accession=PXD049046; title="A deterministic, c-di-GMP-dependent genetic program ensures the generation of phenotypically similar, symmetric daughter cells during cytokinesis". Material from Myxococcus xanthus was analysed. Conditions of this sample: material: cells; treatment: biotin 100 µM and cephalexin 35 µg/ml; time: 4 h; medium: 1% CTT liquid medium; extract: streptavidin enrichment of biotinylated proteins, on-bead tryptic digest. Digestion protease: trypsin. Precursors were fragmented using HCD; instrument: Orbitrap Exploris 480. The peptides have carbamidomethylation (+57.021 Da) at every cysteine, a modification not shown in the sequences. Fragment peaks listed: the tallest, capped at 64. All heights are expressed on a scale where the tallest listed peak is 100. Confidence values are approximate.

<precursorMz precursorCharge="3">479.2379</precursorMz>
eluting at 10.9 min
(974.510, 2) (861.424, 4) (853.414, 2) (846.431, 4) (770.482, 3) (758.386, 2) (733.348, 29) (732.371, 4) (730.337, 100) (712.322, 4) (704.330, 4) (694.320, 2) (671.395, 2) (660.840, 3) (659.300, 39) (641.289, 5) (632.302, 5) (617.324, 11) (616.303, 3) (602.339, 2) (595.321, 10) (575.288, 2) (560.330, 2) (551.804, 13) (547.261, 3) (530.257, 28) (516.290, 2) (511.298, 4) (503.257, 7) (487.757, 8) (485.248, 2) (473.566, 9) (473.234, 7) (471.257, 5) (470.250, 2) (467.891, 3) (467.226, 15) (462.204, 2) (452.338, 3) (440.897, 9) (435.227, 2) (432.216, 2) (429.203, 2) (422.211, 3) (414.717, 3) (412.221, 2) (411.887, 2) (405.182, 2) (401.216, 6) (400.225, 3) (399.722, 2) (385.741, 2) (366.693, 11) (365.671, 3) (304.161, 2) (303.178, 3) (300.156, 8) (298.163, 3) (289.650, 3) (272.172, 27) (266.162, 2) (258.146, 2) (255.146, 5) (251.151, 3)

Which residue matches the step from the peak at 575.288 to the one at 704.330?
The difference is 129.042, which corresponds to glutamate (E), residue mass 129.043.

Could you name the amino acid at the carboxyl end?
Arginine [R].

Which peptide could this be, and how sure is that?
- DSMKLEHKYER, 99%

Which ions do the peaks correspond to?
| m/z | ion |
|---|---|
| 289.650 | y4-NH3++ |
| 298.163 | y4++ |
| 304.161 | y2 |
| 366.693 | y5++ |
| 411.887 | y9+++ |
| 412.221 | y9+++ isotope |
| 422.211 | y6-H2O++ |
| 440.897 | y10+++ |
| 462.204 | b4 |
| 467.226 | y3 |
| 473.234 | precursor-H2O+++ |
| 473.566 | precursor-NH3+++ |
| 485.248 | b8++ |
| 487.757 | y7++ |
| 551.804 | y8++ |
| 575.288 | b5 |
| 595.321 | y4 |
| 617.324 | y9++ |
| 660.840 | y10++ |
| 704.330 | b6 |
| 732.371 | y5 |
| 861.424 | y6 |
| 974.510 | y7 |
Likely co-fragmented peptide: DLAEEEPR (2+, m/z 479.73): y2 272.172, b3 300.156, y3 401.216, y4 530.257, y5 659.300, y6 730.337